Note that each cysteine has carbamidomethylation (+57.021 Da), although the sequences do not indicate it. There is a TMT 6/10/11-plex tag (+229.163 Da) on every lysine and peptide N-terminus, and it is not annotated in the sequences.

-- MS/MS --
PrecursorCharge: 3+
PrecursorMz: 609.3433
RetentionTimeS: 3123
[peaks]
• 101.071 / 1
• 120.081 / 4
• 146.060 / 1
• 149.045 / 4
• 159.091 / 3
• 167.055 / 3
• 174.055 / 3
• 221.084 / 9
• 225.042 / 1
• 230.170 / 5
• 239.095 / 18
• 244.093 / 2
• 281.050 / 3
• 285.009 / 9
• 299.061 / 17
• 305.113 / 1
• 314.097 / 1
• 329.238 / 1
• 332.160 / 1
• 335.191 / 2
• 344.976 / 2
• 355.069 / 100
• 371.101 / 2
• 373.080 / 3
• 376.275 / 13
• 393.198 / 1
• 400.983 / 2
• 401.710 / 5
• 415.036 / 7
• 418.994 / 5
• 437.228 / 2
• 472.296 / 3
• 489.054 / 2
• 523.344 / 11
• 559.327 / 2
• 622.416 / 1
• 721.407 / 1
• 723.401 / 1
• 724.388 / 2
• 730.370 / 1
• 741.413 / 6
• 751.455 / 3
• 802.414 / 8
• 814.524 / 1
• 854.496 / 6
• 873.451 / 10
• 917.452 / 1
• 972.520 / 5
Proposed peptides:
1. ELSQDAVLW[Dioxidation]FK, probability 0.90
Modified residues: dioxidation on W9
Precursor error: +2.9 ppm
Peak assignments: 376.275 -> y1; 523.344 -> y2; 741.413 -> y3; 854.496 -> y4; 472.296 -> b2; 559.327 -> b3; 802.414 -> b5; 873.451 -> b6; 972.520 -> b7; 723.401 -> y3-18; 724.388 -> y3-17; 101.071 -> Imm-Q; 120.081 -> Imm-F; 159.091 -> Imm-W; 230.170 -> tag ion

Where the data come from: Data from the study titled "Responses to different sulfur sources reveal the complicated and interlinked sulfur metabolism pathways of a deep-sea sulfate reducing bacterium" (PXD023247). The sample analysed here came from Oceanidesulfovibrio marinus. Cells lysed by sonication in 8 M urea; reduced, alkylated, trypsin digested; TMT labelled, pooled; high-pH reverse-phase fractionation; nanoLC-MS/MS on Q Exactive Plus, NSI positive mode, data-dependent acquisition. Sample details: run type: fraction series; strain: CS1; material: cells. Digested with trypsin. Instrument and fragmentation method: Q Exactive Plus, HCD.